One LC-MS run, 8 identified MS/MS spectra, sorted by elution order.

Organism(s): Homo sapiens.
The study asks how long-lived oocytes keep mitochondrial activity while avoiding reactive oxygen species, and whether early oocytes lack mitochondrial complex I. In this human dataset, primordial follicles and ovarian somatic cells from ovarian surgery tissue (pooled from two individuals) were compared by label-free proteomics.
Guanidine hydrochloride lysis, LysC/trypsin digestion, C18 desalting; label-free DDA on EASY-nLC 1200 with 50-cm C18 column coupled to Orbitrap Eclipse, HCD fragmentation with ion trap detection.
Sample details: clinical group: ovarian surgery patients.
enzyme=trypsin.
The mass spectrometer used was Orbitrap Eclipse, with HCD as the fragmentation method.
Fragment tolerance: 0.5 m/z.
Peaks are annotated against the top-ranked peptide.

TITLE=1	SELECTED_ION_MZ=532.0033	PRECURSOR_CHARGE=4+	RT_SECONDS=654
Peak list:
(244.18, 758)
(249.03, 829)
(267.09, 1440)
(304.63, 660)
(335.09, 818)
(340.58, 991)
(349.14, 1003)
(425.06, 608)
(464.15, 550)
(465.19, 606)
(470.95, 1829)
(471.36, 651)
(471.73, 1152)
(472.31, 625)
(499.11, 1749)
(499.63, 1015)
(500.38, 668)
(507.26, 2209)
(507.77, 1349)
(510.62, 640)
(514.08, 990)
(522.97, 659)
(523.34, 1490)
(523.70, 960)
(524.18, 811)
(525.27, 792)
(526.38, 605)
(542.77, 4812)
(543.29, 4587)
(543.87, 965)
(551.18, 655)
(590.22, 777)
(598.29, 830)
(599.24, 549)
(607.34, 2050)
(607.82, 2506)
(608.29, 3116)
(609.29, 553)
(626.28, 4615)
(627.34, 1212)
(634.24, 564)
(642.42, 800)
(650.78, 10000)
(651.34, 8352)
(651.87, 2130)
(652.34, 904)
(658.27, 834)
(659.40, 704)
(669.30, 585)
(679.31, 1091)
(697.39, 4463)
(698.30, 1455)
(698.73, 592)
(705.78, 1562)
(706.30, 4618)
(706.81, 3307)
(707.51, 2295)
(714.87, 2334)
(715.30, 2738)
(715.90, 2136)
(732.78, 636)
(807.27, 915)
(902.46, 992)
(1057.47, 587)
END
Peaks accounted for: 244.18 is y2 +PK; 499.11 is y5 +PTG; 507.26 is y10(2+); 542.77 is y11(2+) +A; 607.34 is y12(2+) +E; 650.78 is y13(2+) +S; 715.30 is y14(2+) +Q; 267.09 is b2 +EH; 425.06 is b4 +AS; 626.28 is b7 +GSG; 697.39 is b8 +A; 349.14 is b8(2+); 698.73 is b15(2+); 249.03 is b2-H2O; 464.15 is b5-H2O; 551.18 is b6-H2O; 608.29 is b7-H2O; 679.31 is b8-H2O; 807.27 is b9-H2O; 669.30 is a8; 598.29 is a7 or y12-H2O(2+); 609.29 is b7-H2O isotope; 627.34 is b7 isotope; 698.30 is b8 isotope
Top candidate: EHASGSGAQSEAAGRTEPTGPK - 99%

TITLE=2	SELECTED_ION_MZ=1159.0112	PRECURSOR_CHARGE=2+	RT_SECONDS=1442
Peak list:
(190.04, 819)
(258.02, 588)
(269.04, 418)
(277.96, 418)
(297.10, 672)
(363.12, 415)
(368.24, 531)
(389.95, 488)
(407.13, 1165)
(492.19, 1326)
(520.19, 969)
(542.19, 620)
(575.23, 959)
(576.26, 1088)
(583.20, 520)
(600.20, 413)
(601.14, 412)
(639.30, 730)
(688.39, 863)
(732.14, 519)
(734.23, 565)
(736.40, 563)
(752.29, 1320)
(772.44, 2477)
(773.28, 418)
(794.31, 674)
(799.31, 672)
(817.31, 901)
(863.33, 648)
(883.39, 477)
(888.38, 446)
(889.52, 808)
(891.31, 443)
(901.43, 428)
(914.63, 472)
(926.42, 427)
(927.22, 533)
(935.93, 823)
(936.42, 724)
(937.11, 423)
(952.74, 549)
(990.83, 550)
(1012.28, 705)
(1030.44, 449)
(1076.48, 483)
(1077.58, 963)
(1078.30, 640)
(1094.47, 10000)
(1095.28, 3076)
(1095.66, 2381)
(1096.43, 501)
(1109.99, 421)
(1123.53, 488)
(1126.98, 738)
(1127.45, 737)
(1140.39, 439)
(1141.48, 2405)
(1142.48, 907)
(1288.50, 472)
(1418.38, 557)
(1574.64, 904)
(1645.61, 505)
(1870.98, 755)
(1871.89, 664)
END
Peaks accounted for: 772.44 is y8; 1030.44 is y10 +EE; 1288.50 is y14; 752.29 is y17(2+) +SGA; 1574.64 is y18 +A; 1645.61 is y19 +A; 1870.98 is y22 +PGA; 935.93 is y22(2+); 190.04 is b1 +(ac)-M(ox); 600.20 is y6-H2O; 583.20 is b5-H2O; 1012.28 is b11-NH3; 773.28 is y8 isotope; 1871.89 is y22 isotope
Top candidate: (ac)-M(ox)EQPGAAASGAGGGSEEPGGGRSNK - 90%

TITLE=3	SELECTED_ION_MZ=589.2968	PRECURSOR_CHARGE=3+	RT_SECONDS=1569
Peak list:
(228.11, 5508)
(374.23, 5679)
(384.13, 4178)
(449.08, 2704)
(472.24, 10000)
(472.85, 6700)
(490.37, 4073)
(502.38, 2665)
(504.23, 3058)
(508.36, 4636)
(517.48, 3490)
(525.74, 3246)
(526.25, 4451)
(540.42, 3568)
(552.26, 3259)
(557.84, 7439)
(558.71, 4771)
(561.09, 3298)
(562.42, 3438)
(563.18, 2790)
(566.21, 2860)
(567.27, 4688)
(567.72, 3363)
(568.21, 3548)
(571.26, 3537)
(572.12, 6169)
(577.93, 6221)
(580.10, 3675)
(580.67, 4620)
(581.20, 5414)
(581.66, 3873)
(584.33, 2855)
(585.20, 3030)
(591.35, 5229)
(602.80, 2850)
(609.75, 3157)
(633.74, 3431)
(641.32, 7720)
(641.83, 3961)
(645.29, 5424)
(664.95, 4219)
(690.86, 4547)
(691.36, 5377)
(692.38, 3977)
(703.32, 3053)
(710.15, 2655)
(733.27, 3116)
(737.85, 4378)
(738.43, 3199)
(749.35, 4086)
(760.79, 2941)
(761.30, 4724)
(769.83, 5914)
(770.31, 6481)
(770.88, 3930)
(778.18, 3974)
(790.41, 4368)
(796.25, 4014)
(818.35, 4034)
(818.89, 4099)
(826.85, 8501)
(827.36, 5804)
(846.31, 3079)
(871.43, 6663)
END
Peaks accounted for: 374.23 is y3 +ARK; 703.32 is y6 +LTD; 790.41 is y7 +S; 526.25 is y9(2+) +NM(ox); 641.32 is y11(2+) +TE; 690.86 is y12(2+) +V; 769.83 is y14(2+) +GT; 826.85 is y15(2+) +N; 228.11 is b2 +IN; 760.79 is y14-H2O(2+)
Top candidate: INGTVTENM(ox)SLTDARK - 99%

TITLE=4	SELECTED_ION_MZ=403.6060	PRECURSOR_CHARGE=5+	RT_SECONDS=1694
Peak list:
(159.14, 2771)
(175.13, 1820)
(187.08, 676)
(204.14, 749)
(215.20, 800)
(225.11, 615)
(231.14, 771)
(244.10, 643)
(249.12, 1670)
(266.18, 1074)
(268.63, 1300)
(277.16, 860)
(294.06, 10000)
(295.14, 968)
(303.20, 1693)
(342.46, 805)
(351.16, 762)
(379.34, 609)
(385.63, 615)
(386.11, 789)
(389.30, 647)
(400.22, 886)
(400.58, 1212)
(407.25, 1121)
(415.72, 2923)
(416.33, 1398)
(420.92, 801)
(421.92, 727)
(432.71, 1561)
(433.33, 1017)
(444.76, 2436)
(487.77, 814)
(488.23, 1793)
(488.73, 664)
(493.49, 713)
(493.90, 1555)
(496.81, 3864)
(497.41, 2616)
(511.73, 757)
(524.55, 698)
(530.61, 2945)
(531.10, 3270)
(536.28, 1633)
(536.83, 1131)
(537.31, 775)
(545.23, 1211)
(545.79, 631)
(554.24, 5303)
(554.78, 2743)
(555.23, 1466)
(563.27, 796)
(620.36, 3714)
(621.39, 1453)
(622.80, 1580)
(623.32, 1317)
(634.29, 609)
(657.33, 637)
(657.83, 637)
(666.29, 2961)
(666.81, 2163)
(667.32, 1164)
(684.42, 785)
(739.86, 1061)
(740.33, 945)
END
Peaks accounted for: 175.13 is y1 +R; 303.20 is y2 +Q; 416.33 is y3 +L; 545.23 is y4 +E; 496.81 is y7(2+) +QYR; 554.24 is y8(2+) +D; 622.80 is y9(2+) +H; 666.81 is y10(2+) +S; 739.86 is y11(2+) +F; 620.36 is y14(3+) +HLE; 294.06 is b2 +RH; 407.25 is b3 +L; 204.14 is b3(2+); 536.28 is b4 +E; 268.63 is b4(2+); 511.73 is b8(2+); 684.42 is y5-NH3; 277.16 is b2-NH3; 389.30 is b3-H2O; 266.18 is a2; 379.34 is a3; 400.22 is prec-H2O(5+)
Top candidate: RHLEFSHDQYRELQR - 99%

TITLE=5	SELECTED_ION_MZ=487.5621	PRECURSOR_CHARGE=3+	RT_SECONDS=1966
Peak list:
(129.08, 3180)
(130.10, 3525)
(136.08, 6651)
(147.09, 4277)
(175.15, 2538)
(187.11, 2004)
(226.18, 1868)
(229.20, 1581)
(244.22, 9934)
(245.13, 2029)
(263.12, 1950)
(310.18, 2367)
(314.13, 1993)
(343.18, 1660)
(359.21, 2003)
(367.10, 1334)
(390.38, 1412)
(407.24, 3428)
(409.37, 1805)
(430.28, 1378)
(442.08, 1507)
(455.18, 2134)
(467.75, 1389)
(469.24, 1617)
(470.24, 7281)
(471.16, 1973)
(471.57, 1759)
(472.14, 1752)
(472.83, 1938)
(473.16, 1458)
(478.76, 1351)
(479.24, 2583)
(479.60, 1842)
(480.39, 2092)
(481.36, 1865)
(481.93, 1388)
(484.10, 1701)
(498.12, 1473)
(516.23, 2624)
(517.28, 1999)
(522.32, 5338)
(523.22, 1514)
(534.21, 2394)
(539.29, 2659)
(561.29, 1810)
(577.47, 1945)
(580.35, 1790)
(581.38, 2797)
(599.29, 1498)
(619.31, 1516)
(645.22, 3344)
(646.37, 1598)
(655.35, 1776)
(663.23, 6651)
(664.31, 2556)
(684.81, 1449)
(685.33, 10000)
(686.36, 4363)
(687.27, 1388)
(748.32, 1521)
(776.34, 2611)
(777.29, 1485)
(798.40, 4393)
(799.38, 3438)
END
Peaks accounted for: 147.09 is y1 +K; 244.22 is y2 +P; 407.24 is y3 +Y; 522.32 is y4 +D; 685.33 is y5 +Y; 343.18 is y5(2+); 798.40 is y6 +L; 534.21 is b4; 663.23 is b5 +E; 776.34 is b6 +L; 470.24 is b7(2+) +Y; 129.08 is y1-H2O; 130.10 is y1-NH3; 226.18 is y2-H2O; 516.23 is b4-H2O; 136.08 is Y immonium; 523.22 is y4 isotope; 664.31 is b5 isotope; 686.36 is y5 isotope; 777.29 is b6 isotope
Top candidate: ERM(ox)TELYDYPK - 99%

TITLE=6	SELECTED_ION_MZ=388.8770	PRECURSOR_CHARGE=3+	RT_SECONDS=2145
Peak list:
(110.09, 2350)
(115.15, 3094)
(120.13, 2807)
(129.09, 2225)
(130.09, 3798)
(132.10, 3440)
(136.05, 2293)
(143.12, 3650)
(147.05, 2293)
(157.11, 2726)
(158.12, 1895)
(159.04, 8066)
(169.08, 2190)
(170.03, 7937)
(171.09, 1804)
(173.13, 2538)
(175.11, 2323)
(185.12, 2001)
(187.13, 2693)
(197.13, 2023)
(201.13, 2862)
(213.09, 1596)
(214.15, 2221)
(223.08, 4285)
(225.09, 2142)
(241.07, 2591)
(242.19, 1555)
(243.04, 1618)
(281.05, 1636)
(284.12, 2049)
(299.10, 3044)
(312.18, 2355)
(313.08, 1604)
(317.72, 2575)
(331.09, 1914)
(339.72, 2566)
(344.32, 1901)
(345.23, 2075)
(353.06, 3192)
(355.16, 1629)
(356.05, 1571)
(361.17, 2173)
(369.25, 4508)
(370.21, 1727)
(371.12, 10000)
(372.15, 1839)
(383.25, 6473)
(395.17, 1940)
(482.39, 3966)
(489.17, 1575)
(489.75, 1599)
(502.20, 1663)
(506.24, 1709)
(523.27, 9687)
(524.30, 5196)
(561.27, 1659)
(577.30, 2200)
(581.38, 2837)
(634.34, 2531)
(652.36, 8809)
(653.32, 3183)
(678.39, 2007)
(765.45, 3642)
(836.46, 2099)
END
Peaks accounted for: 147.05 is y1 +K; 523.27 is y4 +GYR; 652.36 is y5 +E; 765.45 is y6 +L; 836.46 is y7 +A; 489.75 is y9(2+) +AA; 129.09 is y1-H2O; 506.24 is y4-NH3; 136.05 is Y immonium; 159.04 is W immonium; 653.32 is y5 isotope
Top candidate: WAAALEGYRK - 99%

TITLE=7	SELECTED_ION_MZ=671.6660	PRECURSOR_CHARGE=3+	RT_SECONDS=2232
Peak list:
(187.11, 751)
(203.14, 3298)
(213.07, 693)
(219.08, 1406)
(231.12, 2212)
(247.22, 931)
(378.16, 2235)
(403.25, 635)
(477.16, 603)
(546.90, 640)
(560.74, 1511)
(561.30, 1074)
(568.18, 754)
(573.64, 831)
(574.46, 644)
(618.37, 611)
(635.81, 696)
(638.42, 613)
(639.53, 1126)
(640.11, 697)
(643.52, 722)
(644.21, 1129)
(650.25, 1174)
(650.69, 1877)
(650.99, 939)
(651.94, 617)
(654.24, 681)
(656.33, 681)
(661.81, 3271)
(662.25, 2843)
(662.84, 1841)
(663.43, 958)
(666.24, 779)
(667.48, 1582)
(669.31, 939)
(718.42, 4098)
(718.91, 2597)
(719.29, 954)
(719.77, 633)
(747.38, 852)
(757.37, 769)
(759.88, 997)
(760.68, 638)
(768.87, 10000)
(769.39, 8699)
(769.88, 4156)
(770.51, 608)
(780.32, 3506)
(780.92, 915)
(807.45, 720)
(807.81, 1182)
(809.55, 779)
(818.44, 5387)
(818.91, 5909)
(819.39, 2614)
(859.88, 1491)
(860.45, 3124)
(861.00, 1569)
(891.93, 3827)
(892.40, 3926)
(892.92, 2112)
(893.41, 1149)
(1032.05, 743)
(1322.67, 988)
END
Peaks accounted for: 560.74 is y10(2+); 618.37 is y11(2+) +D; 1322.67 is y12 +S; 661.81 is y12(2+); 718.42 is y13(2+) +I; 768.87 is y14(2+) +T; 818.91 is y15(2+) +V; 892.40 is y16(2+) +M(ox); 231.12 is b2 +TE; 378.16 is b3 +M(ox); 477.16 is b4 +V; 759.88 is y14-H2O(2+); 809.55 is y15-H2O(2+); 213.07 is b2-H2O; 203.14 is a2
Top candidate: TEM(ox)VTISDASQRTEISTK - 90%

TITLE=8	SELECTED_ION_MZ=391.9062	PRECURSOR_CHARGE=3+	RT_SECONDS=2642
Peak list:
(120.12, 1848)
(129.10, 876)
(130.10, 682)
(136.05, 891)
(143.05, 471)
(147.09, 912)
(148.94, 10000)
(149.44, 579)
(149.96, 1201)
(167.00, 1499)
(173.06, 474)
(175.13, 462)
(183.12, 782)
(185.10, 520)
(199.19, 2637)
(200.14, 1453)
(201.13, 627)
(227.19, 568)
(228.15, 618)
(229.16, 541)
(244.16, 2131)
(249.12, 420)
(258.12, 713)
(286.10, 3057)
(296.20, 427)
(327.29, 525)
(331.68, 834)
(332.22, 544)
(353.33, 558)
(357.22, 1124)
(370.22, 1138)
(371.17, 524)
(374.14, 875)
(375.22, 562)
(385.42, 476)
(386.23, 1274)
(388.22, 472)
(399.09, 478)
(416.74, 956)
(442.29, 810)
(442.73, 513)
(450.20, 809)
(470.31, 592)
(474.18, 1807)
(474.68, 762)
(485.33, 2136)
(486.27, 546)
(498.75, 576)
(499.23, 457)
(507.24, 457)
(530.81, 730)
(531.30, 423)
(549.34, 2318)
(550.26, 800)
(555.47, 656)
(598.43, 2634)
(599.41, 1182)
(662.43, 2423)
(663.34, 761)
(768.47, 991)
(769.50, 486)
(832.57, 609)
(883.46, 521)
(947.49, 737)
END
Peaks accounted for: 147.09 is y1 +K; 450.20 is y3 +M(ox)R; 549.34 is y4 +V; 662.43 is y5 +L; 331.68 is y5(2+); 388.22 is y6(2+) +L; 832.57 is y7 +G; 416.74 is y7(2+); 947.49 is y8 +D; 474.18 is y8(2+); 530.81 is y9(2+) +I; 227.19 is b2 +II; 129.10 is y1-H2O; 286.10 is y2-NH3; 199.19 is a2; 386.23 is prec-H2O(3+); 550.26 is y4 isotope; 663.34 is y5 isotope
Top candidate: IIDGLLVM(ox)RK - 99%